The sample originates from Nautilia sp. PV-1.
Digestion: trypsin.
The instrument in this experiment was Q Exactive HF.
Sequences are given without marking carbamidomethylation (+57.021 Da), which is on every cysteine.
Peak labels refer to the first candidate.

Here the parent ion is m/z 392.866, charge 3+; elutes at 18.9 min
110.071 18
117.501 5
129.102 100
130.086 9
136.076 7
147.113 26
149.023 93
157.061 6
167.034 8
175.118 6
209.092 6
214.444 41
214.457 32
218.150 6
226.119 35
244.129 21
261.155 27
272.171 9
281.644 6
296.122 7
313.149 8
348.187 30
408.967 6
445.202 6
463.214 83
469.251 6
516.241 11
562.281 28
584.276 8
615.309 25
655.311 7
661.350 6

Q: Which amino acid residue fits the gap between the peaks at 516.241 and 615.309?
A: Observed difference: 99.068. Matching residue: valine (V). Residue mass: 99.068.

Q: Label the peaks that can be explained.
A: 147.11 [y1 +K], 261.16 [y2 +N], 348.19 [y3 +S], 463.21 [y4 +D], 562.28 [y5 +V], 281.64 [y5++], 661.35 [y6 +V], 516.24 [b5], 615.31 [b6 +V], 129.10 [y1-H2O], 130.09 [y1-NH3], 244.13 [y2-NH3], 445.20 [y4-H2O], 313.15 [b3-NH3]

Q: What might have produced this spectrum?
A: NSKGEVVDSNK (prob. 99%)

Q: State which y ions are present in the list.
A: y1, y2, y3, y4, y5 and y6.

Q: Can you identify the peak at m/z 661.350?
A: m/z 661.350 represents y6, namely the last 6 residues (VVDSNK), charge 1+.

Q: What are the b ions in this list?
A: b5 and b6.

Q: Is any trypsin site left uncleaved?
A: The chain stayed uncut after K3, which makes 1.